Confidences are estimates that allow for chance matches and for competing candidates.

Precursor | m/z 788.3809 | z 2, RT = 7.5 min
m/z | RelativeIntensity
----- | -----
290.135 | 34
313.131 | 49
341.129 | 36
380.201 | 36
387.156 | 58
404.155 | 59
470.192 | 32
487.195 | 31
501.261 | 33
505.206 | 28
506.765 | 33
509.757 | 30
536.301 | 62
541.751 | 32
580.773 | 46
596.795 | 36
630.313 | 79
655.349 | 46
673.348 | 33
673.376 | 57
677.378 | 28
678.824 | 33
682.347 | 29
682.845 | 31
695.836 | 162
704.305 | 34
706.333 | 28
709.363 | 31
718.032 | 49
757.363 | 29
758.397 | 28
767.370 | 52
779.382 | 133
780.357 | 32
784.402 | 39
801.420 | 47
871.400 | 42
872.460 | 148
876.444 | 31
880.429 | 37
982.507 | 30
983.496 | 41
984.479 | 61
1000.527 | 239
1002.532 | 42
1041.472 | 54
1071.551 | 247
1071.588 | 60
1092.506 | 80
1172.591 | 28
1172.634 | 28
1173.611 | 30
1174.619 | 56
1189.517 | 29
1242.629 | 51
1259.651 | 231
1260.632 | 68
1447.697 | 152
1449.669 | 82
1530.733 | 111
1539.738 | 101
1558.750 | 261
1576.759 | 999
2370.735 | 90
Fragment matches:
ion	m/z
y4	536.301
y5	673.376
y6	801.420
y7	872.460
y8	1000.527
y9	1071.551
y10	1172.591
y11	1259.651
y11 2+	630.313
y12 2+	695.836
y13	1447.697
b4	404.155
b5	505.206
b7	704.305
y5-H2O	655.349
y6-NH3	784.402
y8-H2O	982.507
y8-NH3	983.496
y11-NH3	1242.629
b5-H2O	487.195
b13-H2O 2+	706.333
p-H2O 2+	779.382
First choice: (+57.02)-AGMSTAQAQHFLEK
Reliability: very likely, 85%
Competing matches: n/a
Mods: carbamidomethylation on the N-terminus
Monoisotopic mass: 1574.7511 Da
Error: -2.5 ppm
Bond coverage: 10 of 13
From protein: Glutathione S-transferase kappa 1 (Gstk1, Q9DCM2)
Protein positions: 145-158
Taxon: Mus musculus
Precursor neutral mass: 1574.747 Da
Stretches of unproven order: F11-K14

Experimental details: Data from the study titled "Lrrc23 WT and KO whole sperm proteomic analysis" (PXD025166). Sample: Mus musculus. Recorded for this sample: material: sperm; genotype: wild type; extract: urea lysate, trypsin digest. Enzyme: trypsin. The measurements were made on timsTOF Pro.